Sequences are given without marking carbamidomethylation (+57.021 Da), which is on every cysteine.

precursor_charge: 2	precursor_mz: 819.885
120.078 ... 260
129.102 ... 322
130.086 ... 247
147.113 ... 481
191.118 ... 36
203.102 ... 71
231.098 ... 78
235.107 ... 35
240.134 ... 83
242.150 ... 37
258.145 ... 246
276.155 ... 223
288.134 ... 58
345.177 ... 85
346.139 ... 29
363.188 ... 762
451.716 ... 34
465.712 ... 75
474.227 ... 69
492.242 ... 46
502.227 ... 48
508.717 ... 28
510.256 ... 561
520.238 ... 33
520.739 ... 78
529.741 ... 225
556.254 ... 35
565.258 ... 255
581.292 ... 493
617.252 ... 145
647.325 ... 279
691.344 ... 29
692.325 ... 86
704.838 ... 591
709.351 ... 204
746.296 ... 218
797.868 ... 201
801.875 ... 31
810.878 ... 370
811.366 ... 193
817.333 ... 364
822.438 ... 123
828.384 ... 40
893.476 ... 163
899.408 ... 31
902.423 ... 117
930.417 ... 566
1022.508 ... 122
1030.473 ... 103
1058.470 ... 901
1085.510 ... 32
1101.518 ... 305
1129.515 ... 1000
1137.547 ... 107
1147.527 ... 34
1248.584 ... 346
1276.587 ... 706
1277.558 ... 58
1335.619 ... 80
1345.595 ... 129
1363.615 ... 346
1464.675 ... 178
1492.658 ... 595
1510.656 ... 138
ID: TEDRDEALQAFSEK
Certainty: almost certain
Modifications: none | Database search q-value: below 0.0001 | Protein match: Uncharacterized protein (SMACR_05937, A0A8S8ZE80) | Neutral mass: 1637.755 Da
Matched peaks: y(1)-H2O at 129.102, y(1)-NH3 at 130.086, y(1) at 147.113, a(2) at 203.102, b(2) at 231.098, int(FS) at 235.107, int(LQ) at 242.150, y(2)-H2O at 258.145, y(2) at 276.155, y(3)-H2O at 345.177, y(3) at 363.188, b(8)++ at 465.712, y(4)-H2O at 492.242, b(4) at 502.227, y(4) at 510.256, b(9)-H2O++ at 520.739, b(9)++ at 529.741, b(10)-H2O++ at 556.254, b(10)++ at 565.258, y(5) at 581.292, b(5) at 617.252, y(11)++ at 647.325, y(6)-H2O at 691.344, y(6)-NH3 at 692.325, y(12)++ at 704.838, y(6) at 709.351, b(6) at 746.296, precursor-H2O++ at 810.878, precursor-NH3++ at 811.366, b(7) at 817.333, y(7) at 822.438, y(8) at 893.476, a(8) at 902.423, b(8) at 930.417, y(9) at 1022.508, b(9) at 1058.470, a(10) at 1101.518, b(10) at 1129.515, y(10) at 1137.547, a(11) at 1248.584, b(11) at 1276.587, a(12) at 1335.619, b(12)-H2O at 1345.595, b(12) at 1363.615, b(13) at 1492.658

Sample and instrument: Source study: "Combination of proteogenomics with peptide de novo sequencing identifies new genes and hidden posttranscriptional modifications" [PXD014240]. Sample origin: Sordaria macrospora. Sample details: strain: R19027 (wild type); genotype: wild type; genome: PRJNA391581; material: mycelium; time: 7 days; medium: BMM liquid medium; method: trypsin digestion, pH 8. Digestion was done with trypsin.